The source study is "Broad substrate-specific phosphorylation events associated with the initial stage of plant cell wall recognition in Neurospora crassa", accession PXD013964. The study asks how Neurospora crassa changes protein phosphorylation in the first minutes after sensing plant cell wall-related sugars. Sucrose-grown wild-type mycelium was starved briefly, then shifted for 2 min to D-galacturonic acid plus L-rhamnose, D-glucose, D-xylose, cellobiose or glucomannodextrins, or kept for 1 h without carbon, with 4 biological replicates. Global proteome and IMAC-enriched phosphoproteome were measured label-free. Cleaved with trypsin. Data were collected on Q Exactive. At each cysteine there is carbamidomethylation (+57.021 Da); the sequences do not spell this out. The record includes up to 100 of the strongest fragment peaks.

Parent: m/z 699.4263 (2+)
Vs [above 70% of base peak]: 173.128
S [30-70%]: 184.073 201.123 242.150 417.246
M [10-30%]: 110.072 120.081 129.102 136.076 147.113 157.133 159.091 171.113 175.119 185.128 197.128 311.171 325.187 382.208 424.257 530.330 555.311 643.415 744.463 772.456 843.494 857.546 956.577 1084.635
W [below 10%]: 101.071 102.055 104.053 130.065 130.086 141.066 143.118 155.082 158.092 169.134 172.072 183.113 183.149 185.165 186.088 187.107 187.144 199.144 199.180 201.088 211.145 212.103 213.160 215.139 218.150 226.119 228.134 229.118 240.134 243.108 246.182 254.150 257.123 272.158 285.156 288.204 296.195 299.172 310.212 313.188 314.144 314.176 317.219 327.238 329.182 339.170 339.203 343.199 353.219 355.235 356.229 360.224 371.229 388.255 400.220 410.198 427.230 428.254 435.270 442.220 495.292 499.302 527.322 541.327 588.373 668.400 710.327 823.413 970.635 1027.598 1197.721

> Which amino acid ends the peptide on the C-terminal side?
That is lysine (K).

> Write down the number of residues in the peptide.
It has 14 residues.

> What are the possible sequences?
TVIGALAEIIGNVK, fairly confident

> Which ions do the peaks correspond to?
y1 (147.113), y2 (246.182), y3 (360.224), y4 (417.246), y5 (530.330), y6 (643.415), y7 (772.456), y8 (843.494), y9 (956.577), y11 (1084.635), y12 (1197.721), b2 (201.123), b4 (371.229), y1-H2O (129.102), y1-NH3 (130.086), y3-NH3 (343.199), y4-NH3 (400.220), b2-H2O (183.113), b3-H2O (296.195), b4-H2O (353.219), b5-H2O (424.257), a2 (173.128), int. IGA (242.150), int. IGN (285.156), int. GALA (313.188), int. IGAL (355.235), imm(E) (102.055)

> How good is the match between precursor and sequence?
Theoretical m/z = 699.4218, thus error = +6.5 ppm.

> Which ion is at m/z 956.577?
m/z 956.577 represents y9, namely the last 9 residues (LAEIIGNVK), charge 1+.